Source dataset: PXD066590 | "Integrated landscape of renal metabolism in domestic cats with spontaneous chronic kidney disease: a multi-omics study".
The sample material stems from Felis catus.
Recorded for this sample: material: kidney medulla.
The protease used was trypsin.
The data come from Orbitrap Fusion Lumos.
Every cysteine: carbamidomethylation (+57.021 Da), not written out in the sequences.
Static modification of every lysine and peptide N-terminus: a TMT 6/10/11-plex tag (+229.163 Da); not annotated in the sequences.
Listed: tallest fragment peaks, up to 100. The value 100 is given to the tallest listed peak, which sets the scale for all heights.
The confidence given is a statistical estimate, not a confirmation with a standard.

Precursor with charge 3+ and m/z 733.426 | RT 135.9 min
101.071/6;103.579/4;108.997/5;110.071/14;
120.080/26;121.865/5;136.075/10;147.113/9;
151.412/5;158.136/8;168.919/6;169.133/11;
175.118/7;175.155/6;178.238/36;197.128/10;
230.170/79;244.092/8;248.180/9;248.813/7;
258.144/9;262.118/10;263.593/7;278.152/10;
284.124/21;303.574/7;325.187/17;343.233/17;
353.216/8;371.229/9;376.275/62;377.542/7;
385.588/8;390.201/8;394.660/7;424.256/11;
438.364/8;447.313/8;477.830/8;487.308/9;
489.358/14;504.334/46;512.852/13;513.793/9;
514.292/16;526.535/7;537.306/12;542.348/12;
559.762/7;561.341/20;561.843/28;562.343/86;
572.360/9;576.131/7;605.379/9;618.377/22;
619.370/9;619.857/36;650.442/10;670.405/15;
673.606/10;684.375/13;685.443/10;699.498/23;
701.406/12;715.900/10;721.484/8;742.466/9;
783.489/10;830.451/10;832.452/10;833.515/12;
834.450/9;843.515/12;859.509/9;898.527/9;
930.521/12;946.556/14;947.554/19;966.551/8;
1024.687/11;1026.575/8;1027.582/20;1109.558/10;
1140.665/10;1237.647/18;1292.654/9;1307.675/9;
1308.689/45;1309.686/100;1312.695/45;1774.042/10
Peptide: LQAQLNELQAQLNQK via the M+1 peak (confidence 0.65) / LQAQLNELQ[Deamidated]AQLNQK (confidence 0.10) / LQAQLN[Deamidated]ELQAQLNQK (confidence 0.10)
Organism: Felis catus | Observed mass: 2197.256 Da (M+1 peak)
Identified fragments for the first candidate: 230.170 cleaved tag, 376.275 y1, 504.334 y2, 618.377 y3, 1027.582 b7 M+1, 670.405 b4, 542.348 b3, 783.489 b5, 487.308 y2-17, 859.509 y5, 1026.575 b7, 101.071 imm(Q)